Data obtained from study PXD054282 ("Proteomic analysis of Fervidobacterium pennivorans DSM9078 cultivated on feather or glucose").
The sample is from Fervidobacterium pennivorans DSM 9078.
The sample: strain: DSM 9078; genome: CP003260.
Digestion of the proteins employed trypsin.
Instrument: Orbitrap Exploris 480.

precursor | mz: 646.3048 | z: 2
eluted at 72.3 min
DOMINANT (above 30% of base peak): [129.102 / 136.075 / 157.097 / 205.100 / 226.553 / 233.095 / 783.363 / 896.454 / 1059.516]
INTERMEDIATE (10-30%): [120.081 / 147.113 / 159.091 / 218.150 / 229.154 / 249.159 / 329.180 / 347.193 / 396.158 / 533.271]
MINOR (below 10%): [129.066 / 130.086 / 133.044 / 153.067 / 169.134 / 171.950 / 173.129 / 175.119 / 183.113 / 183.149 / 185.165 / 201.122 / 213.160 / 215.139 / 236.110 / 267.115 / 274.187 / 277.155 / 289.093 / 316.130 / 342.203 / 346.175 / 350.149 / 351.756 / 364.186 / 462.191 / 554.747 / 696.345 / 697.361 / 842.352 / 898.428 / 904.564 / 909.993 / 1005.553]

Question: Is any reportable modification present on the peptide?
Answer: The answer is no.

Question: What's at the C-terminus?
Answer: Lysine [K].

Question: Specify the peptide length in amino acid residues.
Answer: 10 residues long.

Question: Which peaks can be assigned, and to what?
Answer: 205.100 is a2, 136.075 is immonium Y, 233.095 is b2, 783.363 is y6, 129.102 is y1-18, 1059.516 is y8, 896.454 is y7, 159.091 is immonium W, 533.271 is y4, 218.150 is y2, 347.193 is y3, 147.113 is y1, 396.158 is b3, 249.159 is int. YL-28, 329.180 is y3-18, 201.122 is y2-17, 277.155 is int. YL, 346.175 is int. YLS-18, 316.130 is int. WE, 350.149 is int. YW, 364.186 is int. YLS, 130.086 is y1-17

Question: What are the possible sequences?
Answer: TMYLSYWEAK
Conf.: 0.99

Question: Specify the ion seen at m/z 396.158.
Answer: The annotation at m/z 396.158 is b3, which stands for the first 3 residues (TMY), charge 1+.

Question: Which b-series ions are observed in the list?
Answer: b2 and b3.

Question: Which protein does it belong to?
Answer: Uncharacterized protein (Ferpe_0003, H9U9H3), residues 111 to 120.

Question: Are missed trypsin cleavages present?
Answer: Zero.